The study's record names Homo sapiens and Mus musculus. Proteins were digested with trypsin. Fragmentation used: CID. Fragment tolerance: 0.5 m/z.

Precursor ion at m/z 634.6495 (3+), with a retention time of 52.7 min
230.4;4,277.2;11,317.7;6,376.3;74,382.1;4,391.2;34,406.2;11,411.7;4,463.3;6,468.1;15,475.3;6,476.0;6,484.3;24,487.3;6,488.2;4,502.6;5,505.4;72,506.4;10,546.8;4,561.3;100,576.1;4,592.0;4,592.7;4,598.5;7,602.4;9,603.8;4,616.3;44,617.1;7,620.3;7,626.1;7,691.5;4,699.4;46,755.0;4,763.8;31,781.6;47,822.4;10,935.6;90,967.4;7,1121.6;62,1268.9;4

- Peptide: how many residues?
  Peptide length = 11 residues.

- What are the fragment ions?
  y1 +K[+229.1629] (376.3), y2 +E (505.4), y3^2+ +E (317.7), y4 +F (781.6), y4^2+ (391.2), y5 +W (967.4), y5^2+ (484.3), y7^2+ +DI (598.5), b3 +[+229.1629]-M[+15.9949]NE (620.3), b5 +SD (822.4), b5^2+ (411.7), b6 +I (935.6), b6^2+ (468.1), b7 +W (1121.6), b7^2+ (561.3), b8 +F (1268.9), b9^2+ +E (699.4), y2-18 (487.3), y5-18^2+ (475.3), b3-18 (602.4), a2 (463.3), y10^2+ or b10^2+ (763.8), y2 isotope (506.4)

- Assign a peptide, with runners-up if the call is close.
  * [+229.1629]-M[+15.9949]NESDIWFEEK[+229.1629]	secure

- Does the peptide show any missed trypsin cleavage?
  None present.